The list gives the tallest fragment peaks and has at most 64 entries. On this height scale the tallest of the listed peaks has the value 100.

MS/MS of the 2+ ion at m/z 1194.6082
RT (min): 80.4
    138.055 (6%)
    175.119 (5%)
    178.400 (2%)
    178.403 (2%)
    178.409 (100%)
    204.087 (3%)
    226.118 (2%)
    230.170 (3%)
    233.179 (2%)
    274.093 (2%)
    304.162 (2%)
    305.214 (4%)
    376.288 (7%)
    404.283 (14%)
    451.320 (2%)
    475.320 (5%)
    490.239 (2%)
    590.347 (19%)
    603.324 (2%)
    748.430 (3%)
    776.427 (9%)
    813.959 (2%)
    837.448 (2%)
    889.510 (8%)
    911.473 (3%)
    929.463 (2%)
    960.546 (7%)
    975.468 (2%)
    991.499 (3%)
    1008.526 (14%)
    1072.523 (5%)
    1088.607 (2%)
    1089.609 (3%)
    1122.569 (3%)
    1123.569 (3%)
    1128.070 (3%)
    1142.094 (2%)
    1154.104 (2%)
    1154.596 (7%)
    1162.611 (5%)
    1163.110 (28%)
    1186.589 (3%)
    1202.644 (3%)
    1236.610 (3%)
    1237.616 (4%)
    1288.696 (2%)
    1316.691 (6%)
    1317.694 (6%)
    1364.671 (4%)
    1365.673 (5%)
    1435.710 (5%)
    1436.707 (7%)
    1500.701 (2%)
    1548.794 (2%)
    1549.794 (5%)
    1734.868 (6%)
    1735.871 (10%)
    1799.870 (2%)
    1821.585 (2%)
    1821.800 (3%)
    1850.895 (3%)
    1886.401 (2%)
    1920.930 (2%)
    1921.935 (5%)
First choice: [TMTpro]-VADWLAQNNPPQM[Oxidation]LWER (0.99)
Modifications: a TMTpro tag on the N-terminus and oxidation on M13 | Theoretical neutral mass: 2387.2017 Da | Cleavages seen: 14 of 16 | From protein: Centrosomal protein of 170 kDa (CEP170, Q5SW79) | Position in protein: 333-349
Assignments:
  175.119 y1
  304.162 y2
  490.239 y3
  603.324 y4
  975.468 y7
  1072.523 y8
  404.283 b1
  475.320 b2
  590.347 b3
  776.427 b4
  889.510 b5
  960.546 b6
  1088.607 b7
  1202.644 b8
  1316.691 b9
  911.473 y7-CH4SO
  1008.526 y8-CH4SO
  1122.569 y9-CH4SO
  1236.610 y10-CH4SO
  1364.671 y11-CH4SO
  1435.710 y12-CH4SO
  1548.794 y13-CH4SO
  1734.868 y14-CH4SO
  1920.930 y16-CH4SO
  376.288 a1
  748.430 a4
  1288.696 a9
  1162.611 precursor-CH4SO++
  305.214 cleaved tag
  1089.609 b7 isotope
  1123.569 y9-CH4SO isotope
  1237.616 y10-CH4SO isotope
  1317.694 b9 isotope
  1365.673 y11-CH4SO isotope
  1436.707 y12-CH4SO isotope
  1735.871 y14-CH4SO isotope

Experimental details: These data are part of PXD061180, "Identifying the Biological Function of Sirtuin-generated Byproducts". The material is from Homo sapiens. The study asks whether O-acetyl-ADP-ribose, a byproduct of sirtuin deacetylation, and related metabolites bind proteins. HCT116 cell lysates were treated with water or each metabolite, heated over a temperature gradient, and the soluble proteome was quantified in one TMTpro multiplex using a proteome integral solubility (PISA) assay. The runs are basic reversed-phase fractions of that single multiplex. Sample conditions: strain: HCT116; material: cell lysate; extract: soluble fraction after 48-58 °C heat gradient; multiplexed treatments: water control, O-acetyl-ADP-ribose, ADP-ribose, nicotinamide, NAD, AMP (1 mM each). Proteins were digested with trypsin. Fragmentation: HCD; instrument: Orbitrap Fusion Lumos.